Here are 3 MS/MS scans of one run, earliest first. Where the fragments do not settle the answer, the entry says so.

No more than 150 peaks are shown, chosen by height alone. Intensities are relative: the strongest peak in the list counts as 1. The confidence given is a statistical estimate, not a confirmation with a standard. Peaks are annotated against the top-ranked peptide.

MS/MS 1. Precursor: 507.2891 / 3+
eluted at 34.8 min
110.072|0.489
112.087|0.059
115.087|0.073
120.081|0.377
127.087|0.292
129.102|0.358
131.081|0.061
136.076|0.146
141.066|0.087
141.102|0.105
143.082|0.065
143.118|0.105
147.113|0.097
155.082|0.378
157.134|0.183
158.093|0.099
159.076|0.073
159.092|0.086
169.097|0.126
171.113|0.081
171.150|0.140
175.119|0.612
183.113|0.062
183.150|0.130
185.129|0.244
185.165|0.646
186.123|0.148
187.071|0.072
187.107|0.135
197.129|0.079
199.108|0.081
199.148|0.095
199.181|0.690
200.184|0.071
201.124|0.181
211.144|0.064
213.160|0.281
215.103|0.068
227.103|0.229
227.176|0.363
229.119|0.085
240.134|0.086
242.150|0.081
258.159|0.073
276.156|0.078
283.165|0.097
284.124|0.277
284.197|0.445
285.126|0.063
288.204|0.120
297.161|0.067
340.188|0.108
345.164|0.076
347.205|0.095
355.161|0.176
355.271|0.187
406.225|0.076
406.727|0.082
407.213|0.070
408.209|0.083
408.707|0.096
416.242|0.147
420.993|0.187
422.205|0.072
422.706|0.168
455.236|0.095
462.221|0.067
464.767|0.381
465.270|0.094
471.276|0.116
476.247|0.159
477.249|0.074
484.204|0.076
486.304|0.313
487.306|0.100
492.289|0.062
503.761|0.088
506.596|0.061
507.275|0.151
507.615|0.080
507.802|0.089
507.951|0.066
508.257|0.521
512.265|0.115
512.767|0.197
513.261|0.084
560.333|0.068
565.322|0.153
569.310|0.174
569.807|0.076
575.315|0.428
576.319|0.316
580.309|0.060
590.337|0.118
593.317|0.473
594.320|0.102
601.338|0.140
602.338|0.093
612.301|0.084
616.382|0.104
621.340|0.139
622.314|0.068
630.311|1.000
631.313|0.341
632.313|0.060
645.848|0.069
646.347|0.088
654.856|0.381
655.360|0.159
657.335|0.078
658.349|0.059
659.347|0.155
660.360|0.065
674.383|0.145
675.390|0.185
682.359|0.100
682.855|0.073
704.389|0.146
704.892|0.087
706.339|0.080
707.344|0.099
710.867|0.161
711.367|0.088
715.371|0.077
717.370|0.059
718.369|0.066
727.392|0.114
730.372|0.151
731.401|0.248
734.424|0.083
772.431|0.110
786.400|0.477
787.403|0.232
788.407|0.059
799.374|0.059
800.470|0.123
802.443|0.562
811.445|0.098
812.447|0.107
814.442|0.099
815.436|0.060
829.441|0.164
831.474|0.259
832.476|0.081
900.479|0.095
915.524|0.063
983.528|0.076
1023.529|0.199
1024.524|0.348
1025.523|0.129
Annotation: -
Peptide: unassigned

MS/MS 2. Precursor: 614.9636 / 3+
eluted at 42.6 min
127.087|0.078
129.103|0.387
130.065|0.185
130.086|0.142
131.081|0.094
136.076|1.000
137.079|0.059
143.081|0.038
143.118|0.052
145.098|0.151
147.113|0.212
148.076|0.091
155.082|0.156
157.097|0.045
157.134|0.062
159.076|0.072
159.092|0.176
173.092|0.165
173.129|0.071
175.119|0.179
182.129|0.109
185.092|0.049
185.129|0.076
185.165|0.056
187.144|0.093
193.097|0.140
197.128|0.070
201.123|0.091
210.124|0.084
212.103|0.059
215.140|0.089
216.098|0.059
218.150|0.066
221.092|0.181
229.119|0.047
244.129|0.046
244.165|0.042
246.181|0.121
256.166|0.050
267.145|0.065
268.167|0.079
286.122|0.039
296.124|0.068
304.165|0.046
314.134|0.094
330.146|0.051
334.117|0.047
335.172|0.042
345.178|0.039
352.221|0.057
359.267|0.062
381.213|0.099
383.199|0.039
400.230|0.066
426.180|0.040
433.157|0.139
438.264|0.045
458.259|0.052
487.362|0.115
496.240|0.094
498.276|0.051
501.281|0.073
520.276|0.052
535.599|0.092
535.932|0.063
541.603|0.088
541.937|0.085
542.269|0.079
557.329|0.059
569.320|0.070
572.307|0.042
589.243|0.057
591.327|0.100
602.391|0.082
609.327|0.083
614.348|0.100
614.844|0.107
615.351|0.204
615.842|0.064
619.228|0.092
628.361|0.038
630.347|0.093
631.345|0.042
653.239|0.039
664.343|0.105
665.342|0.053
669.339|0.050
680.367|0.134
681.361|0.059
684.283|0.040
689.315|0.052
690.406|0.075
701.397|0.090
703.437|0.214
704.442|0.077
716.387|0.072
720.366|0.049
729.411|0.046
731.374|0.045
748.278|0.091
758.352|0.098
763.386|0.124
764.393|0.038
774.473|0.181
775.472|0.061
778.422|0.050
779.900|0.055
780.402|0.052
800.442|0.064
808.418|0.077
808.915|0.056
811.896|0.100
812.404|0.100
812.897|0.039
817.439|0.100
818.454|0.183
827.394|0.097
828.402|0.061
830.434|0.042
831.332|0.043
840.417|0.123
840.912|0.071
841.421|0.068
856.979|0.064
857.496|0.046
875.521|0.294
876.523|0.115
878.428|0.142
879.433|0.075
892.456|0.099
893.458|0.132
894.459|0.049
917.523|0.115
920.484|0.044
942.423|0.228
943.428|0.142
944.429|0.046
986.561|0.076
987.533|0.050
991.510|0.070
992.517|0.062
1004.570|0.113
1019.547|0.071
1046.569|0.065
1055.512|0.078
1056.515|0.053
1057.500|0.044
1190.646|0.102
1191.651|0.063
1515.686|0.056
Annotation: y_1 at 147.113, y_2 at 246.181, y_3 at 359.267, y_4 at 487.362, y_5 at 602.391, y_6 at 703.437, y_6^2+ at 352.221, y_7 at 774.473, y_8 at 875.521, y_8^2+ at 438.264, y_9 at 1004.570, y_10 at 1190.646, y_11^2+ at 669.339, y_13^2+ at 763.386, y_14^2+ at 811.896, y_14^3+ at 541.603, y_15^2+ at 840.417, b_2 at 221.092, b_6 at 653.239, y_1-H2O at 129.103, y_1-NH3 at 130.086, y_8-H2O at 857.496, y_9-H2O at 986.561, y_9-NH3 at 987.533, y_13-CH4SO^2+ at 731.374, y_14-CH4SO^2+ at 779.900, y_15-CH4SO^2+ at 808.418, b_6-CH4SO at 589.243, a_2 at 193.097, internal GPG at 212.103, internal PGM at 286.122, internal TDK at 345.178, internal PGMM(ox) at 433.157, internal TDKI at 458.259, internal PGMM(ox)WE at 748.278, immonium Y at 136.076, immonium W at 159.092, immonium Y M+1 at 137.079, y_14^3+ M+1 at 541.937, y_14^3+ M+2 at 542.269, y_6 M+1 at 704.442, y_7 M+1 at 775.472, y_14-CH4SO^2+ M+1 at 780.402, y_15-CH4SO^2+ M+1 at 808.915, y_14^2+ M+1 at 812.404, y_15^2+ M+1 at 840.912, y_15^2+ M+2 at 841.421, y_8 M+1 at 876.523, y_10 M+1 at 1191.651
Peptide: YGPGMM(ox)WETATDKIVK (75%) / YGPGM(ox)MWETATDKIVK (20%)
The fragments leave the site open.

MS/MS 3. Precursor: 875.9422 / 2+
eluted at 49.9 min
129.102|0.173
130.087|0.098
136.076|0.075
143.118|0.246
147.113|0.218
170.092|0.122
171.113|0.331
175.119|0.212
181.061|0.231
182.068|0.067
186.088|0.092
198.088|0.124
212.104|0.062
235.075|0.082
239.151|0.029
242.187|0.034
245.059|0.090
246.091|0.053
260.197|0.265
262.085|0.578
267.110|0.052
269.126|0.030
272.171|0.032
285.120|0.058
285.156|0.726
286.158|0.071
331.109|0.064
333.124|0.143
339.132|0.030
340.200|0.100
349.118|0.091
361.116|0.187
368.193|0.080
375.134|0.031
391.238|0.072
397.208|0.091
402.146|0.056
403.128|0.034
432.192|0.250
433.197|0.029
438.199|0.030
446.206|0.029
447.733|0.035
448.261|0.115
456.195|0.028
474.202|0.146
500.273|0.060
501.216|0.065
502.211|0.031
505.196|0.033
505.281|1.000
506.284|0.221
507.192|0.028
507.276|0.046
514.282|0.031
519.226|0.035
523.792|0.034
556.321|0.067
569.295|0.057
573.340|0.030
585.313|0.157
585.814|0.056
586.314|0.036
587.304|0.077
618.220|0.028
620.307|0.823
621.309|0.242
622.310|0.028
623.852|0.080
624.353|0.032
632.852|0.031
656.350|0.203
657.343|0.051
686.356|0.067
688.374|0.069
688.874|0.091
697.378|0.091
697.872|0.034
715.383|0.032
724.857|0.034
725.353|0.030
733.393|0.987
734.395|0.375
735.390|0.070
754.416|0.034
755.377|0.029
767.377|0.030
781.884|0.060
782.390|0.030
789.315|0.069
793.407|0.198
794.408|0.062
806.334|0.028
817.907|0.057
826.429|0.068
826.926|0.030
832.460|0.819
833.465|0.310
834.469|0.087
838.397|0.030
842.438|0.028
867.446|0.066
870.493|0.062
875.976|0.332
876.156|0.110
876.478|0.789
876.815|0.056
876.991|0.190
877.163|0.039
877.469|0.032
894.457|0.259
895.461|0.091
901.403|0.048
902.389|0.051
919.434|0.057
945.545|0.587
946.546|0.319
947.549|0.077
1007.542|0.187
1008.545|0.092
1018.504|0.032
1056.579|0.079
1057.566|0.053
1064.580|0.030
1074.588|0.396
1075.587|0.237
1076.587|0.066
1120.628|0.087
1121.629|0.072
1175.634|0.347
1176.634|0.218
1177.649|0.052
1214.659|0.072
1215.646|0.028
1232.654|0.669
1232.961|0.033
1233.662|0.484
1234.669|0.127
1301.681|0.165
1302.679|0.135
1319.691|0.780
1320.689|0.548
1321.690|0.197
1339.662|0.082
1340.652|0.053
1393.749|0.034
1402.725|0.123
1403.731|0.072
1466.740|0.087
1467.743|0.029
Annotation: y_1 at 147.113, y_2 at 260.197, y_3 at 391.238, y_4 at 448.261, y_5 at 505.281, y_6 at 620.307, y_7 at 733.393, y_8 at 832.460, y_9 at 945.545, y_10 at 1074.588, y_11 at 1175.634, y_12 at 1232.654, y_13 at 1319.691, b_2 at 171.113, b_3 at 285.156, b_4 at 432.192, b_5 at 519.226, b_8 at 806.334, y_1-H2O at 129.102, y_1-NH3 at 130.087, y_2-H2O at 242.187, y_7-H2O at 715.383, y_10-H2O at 1056.579, y_10-NH3 at 1057.566, y_13-H2O at 1301.681, y_14-CH4SO at 1402.725, y_14-H2O^2+ at 724.857, y_15-H2O^2+ at 781.884, b_4-CH4SO at 368.193, b_5-H2O at 501.216, b_8-NH3 at 789.315, b_9-H2O at 901.403, b_9-NH3 at 902.389, a_2 at 143.118, internal AN at 186.088, internal M(ox)S at 235.075, internal GGM at 246.091, internal NM(ox) at 262.085, internal NM(ox)S-H2O at 331.109, internal ANM(ox) at 333.124, internal NM(ox)S at 349.118, internal DGGM at 361.116, b_3 M+1 at 286.158, b_4 M+1 at 433.197, y_5 M+1 at 506.284, y_6 M+1 at 621.309, y_6 M+2 at 622.310, y_14-H2O^2+ M+1 at 725.353, y_7 M+1 at 734.395, y_15-H2O^2+ M+1 at 782.390, y_8 M+1 at 833.465, y_8 M+2 at 834.469, y_9 M+1 at 946.546, y_9 M+2 at 947.549, y_10 M+1 at 1075.587, y_10 M+2 at 1076.587, y_11 M+1 at 1176.634, y_12 M+1 at 1233.662, y_12 M+2 at 1234.669, y_13-H2O M+1 at 1302.679, y_13 M+1 at 1320.689, y_13 M+2 at 1321.690, y_14-CH4SO M+1 at 1403.731
Peptide: VANM(ox)SGTELVIDGGMLK (99%)
Probable second peptide in the scan: VRPAGPVGGTATVTELLLTHAAGNPAR [z=3] - y_1 at 175.119, y_6 at 585.313, y_7 at 656.350, y_8 at 793.407, y_9 at 894.457, y_10 at 1007.542, b_12 at 1064.580, y_11 at 1120.628, b_15 at 1393.749

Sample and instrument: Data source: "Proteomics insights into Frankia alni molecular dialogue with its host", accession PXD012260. Sample from Frankia alni ACN14a. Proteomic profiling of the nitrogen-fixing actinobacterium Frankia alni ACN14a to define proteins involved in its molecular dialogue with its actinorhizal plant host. Sample details: strain: ACN14a. The peptides come from proteins digested with trypsin. Instrument used: Q Exactive.